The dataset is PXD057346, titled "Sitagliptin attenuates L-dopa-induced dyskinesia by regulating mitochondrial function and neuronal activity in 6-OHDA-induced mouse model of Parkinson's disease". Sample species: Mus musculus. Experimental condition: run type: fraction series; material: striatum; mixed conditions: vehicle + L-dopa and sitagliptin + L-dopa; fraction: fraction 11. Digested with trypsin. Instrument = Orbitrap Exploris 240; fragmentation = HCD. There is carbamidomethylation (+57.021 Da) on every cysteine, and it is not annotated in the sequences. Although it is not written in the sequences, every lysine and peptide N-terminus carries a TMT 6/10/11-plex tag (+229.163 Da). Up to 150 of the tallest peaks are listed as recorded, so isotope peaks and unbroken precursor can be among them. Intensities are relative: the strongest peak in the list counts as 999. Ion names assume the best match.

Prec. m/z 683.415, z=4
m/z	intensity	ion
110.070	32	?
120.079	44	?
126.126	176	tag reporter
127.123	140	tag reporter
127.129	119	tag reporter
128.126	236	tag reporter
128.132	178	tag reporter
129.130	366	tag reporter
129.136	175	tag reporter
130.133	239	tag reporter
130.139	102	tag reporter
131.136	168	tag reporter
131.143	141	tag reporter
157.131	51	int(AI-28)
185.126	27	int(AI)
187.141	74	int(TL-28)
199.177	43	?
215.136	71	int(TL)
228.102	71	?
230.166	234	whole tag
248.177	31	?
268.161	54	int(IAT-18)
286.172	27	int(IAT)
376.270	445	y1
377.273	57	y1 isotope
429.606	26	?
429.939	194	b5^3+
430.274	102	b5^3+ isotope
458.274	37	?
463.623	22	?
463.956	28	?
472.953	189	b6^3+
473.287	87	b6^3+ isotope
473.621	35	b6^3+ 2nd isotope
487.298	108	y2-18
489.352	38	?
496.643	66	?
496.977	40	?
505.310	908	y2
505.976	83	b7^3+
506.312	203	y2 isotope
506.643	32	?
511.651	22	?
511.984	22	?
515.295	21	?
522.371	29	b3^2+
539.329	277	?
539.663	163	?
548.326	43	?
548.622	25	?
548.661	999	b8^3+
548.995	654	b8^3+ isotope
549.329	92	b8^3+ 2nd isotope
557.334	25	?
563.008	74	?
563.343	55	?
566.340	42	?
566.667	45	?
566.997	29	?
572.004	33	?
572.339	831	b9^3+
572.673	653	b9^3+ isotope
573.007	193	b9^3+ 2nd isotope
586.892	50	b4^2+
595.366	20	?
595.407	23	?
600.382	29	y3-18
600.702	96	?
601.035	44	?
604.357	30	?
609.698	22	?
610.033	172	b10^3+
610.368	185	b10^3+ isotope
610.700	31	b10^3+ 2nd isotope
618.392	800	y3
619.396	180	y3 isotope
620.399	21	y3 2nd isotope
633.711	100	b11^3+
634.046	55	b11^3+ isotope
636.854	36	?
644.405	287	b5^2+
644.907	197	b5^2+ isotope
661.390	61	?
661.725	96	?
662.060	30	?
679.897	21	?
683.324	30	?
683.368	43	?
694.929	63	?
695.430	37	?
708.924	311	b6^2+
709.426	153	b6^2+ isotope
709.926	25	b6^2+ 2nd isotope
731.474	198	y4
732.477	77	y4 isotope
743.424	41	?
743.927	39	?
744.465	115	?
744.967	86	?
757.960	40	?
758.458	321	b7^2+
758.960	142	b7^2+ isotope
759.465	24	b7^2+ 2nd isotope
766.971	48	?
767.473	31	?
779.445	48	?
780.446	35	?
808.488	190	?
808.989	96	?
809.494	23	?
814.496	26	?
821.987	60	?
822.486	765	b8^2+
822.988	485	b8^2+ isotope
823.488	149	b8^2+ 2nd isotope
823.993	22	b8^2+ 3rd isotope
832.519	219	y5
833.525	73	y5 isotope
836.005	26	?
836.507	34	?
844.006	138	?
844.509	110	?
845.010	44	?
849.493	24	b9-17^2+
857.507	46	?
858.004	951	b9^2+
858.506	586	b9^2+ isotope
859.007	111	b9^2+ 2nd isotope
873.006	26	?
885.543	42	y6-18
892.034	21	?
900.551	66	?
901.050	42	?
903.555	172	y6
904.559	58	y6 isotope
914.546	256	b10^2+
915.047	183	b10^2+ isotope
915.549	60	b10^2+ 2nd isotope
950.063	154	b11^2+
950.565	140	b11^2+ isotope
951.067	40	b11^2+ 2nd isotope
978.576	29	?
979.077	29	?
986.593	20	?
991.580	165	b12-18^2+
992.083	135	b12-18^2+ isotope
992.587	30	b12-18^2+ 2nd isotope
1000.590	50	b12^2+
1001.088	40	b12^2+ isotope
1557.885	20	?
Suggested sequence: VKKEDEVQAIATLIEK
Est. probability: 0.99
Modifications: only the fixed ones
Molecular formula: C112[13C]16H220N24[15N]4O35
Monoisotopic mass: 2729.6714 Da
Intensity explained: 82%
Bonds covered: 13 of 15
Source protein: Coiled-coil domain-containing protein 43 (Ccdc43, Q9CR29)
Position in protein: 92-107
Species: Mus musculus
Neutral mass: 2729.631 Da